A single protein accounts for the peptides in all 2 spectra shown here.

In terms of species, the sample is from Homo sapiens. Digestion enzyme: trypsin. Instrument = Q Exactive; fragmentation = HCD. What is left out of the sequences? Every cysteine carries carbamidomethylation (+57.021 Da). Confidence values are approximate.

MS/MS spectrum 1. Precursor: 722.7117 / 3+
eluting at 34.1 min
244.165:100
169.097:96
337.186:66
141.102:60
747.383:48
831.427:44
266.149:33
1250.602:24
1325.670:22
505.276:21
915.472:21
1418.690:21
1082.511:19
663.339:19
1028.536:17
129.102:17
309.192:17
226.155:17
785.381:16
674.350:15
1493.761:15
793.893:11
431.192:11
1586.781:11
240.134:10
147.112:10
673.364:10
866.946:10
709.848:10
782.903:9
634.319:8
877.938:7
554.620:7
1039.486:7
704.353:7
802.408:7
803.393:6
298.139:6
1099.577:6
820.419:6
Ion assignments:
- 147.112: y1 +K
- 244.165: y2 +P
- 674.350: y6
- 803.393: y7 +E
- 1028.536: y9 +PK
- 1099.577: y10 +A
- 1325.670: y12 +PE
- 663.339: y12 2+
- 1493.761: y14 +PA
- 747.383: y14 2+
- 782.903: y15 2+ +A
- 831.427: y16 2+ +P
- 866.946: y17 2+ +A
- 915.472: y18 2+ +P
- 169.097: b2 +PA
- 266.149: b3 +P
- 337.186: b4 +A
- 505.276: b6 +PA
- 673.364: b8 +PA
- 129.102: y1-H2O
- 226.155: y2-H2O
- 785.381: y7-H2O
- 141.102: a2
- 309.192: a4
- 240.134: internal APA
- 298.139: internal APE
- 431.192: internal PAFD
Match: PAPAPAPAPAPEAPKEPAFDPK - 99%

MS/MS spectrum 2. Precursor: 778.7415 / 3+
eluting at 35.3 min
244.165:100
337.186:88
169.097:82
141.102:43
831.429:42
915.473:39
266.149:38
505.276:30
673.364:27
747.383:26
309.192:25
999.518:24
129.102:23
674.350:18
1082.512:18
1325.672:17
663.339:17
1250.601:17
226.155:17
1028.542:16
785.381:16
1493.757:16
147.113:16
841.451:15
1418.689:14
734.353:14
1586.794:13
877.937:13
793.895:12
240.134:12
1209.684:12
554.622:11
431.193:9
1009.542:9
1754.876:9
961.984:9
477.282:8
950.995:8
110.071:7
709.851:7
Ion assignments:
- 147.113: y1 +K
- 244.165: y2 +P
- 674.350: y6
- 1028.542: y9 +PKE
- 1325.672: y12 +PEA
- 663.339: y12 2+
- 1493.757: y14 +PA
- 747.383: y14 2+
- 831.429: y16 2+ +PA
- 915.473: y18 2+ +PA
- 950.995: y19 2+ +A
- 999.518: y20 2+ +P
- 169.097: b2 +PA
- 266.149: b3 +P
- 337.186: b4 +A
- 505.276: b6 +PA
- 673.364: b8 +PA
- 841.451: b10 +PA
- 1009.542: b12 +PA
- 129.102: y1-H2O
- 226.155: y2-H2O
- 785.381: y7-H2O
- 141.102: a2
- 309.192: a4
- 477.282: a6
- 240.134: internal APA
- 431.193: internal PAFD
Match: PAPAPAPAPAPAPEAPKEPAFDPK - 99%

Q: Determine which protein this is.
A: Myosin light chain 4 (MYL4, P12829).

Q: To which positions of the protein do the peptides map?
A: PAPAPAPAPAPAPEAPKEPAFDPK (19-42), PAPAPAPAPAPEAPKEPAFDPK (21-42).

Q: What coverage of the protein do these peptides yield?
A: The sequence coverage is 24 of 197 residues, equal to 12%.